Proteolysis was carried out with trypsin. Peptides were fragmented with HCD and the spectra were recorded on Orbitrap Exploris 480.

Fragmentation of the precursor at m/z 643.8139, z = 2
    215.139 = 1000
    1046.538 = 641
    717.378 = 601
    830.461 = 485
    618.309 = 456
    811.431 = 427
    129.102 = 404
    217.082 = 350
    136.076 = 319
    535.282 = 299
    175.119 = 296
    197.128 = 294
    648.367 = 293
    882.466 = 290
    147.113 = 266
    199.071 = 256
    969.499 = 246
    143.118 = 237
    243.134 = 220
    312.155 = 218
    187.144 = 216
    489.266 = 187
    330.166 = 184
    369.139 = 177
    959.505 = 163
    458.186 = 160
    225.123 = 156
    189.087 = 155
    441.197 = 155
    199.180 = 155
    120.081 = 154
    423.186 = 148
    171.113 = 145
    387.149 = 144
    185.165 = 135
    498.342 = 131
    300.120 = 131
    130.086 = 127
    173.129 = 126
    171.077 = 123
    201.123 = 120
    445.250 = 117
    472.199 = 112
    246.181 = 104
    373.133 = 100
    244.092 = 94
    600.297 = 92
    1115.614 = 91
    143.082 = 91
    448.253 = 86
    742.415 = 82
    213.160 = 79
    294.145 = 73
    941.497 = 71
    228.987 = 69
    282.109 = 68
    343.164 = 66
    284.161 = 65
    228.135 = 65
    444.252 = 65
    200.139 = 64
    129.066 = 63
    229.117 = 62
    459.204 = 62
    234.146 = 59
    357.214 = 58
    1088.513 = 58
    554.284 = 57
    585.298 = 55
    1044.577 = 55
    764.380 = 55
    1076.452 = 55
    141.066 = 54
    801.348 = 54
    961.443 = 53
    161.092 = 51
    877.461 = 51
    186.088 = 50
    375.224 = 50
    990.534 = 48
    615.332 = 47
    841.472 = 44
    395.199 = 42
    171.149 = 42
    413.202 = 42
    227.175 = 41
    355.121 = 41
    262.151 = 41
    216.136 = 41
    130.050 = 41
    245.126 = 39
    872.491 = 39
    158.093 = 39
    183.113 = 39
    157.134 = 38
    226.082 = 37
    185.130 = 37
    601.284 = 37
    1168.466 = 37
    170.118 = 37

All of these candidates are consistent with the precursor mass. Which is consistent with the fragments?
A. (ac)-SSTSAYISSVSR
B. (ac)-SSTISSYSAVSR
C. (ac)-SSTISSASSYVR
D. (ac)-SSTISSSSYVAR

The answer is A. Matches (b and y ions) = 10 for A, 5 for B, 4 for C and 4 for D.

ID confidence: very high
Fragment annotation: y7 (811.431), b2 (217.082), immonium Y (136.076), y5 (535.282), y1 (175.119), y6 (648.367), y8 (882.466), b2-18 (199.071), y9 (969.499), b5-18 (458.186), a2 (189.087), internal-TSAY (423.186), b4-18 (387.149), b3-18 (300.120), y4 (448.253), y2 (262.151), b1 (130.050), y2-17 (245.126), y1-17 (158.093)